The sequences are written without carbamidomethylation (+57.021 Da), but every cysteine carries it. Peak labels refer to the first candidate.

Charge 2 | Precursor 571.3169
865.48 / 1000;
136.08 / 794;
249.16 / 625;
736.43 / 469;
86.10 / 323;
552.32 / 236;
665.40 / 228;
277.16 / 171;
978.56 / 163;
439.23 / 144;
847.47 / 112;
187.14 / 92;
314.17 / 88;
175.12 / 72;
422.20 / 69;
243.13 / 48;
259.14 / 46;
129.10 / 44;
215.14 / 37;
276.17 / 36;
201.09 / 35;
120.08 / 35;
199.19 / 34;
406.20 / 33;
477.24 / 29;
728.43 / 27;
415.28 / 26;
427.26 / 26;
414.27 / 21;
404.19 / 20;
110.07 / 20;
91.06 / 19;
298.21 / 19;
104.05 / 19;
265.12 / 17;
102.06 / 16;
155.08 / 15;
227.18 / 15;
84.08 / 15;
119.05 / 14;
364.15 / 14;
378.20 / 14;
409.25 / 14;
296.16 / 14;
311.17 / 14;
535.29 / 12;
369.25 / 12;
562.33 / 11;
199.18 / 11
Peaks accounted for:
ion	m/z
imm(L/I)	86.10
imm(E)	102.06
imm(Y)	136.08
y1	175.12
int(LL-CO)	199.18
int(EA)	201.09
int(LE-CO)	215.14
int(LL)	227.18
int(LE)	243.13
a2	249.16
int(YT)	265.12
y2	276.17
b2	277.16
int(LEA-H2O)	296.16
int(ALL)	298.21
int(LEA)	314.17
a3	378.20
b3	406.20
y3-NH3	422.20
int(LEAL)	427.26
y3	439.23
b4	477.24
y4-NH3	535.29
y4	552.32
y5	665.40
y6	736.43
y7-H2O	847.47
y7	865.48
y8	978.56
Peptide: YLEALLYTR, 0.99
Modified residues: none
Formula: C54H84N12O15
From protein: TraB/GumN family protein (FUT82_10510, A0A0B7GUG8)
Position in protein: 256-264
Observed mass: 1140.619 Da

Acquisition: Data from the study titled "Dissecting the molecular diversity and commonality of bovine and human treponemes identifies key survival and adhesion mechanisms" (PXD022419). The sample: organism: Treponema phagedenis; material: cell pellet. The peptides come from proteins digested with trypsin. The spectra were recorded on Q Exactive.